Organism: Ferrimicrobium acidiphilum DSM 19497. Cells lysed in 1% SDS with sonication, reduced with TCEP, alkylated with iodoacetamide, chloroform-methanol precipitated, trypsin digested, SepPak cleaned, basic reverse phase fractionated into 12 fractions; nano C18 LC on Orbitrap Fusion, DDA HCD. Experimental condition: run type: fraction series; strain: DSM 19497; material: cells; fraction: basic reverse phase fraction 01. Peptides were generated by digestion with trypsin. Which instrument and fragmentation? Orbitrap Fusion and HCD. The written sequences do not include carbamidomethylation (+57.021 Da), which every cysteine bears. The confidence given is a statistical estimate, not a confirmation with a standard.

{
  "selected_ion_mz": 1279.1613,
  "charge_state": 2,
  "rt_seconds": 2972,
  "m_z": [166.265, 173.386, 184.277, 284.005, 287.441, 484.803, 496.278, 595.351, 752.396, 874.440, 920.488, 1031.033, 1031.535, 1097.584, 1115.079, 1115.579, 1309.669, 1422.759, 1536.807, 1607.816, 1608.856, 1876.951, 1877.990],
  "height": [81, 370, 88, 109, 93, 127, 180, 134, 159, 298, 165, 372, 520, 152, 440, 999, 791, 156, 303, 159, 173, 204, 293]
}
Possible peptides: {"LSQPAPSPTAANLPDTTTAGAVSVYK": "good, 90%"}
Modifications: none; Error: +0.4 ppm; Matched intensity: 69%; Bonds covered: 10 of 25; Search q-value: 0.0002; Protein match: Periplasmic oligopeptide-binding protein (oppA, A0A0D8FXN5); Observed mass: 2556.308 Da; Peptide ends: one end was not made by the enzyme; Residues the ladder does not order: L1-Q3, P4-A5, P6-S7, P8-A10, P14-D15, T16-A21, S23-K26
Peak annotations: 496.278 [y4], 595.351 [y5], 1031.033 [y21^2], 1031.535 [y21^2 iso1], 1097.584 [y11], 1115.079 [y23^2], 1115.579 [y23^2 iso1], 1309.669 [y13], 1422.759 [y14], 1536.807 [y15], 1607.816 [y16], 1876.951 [y19]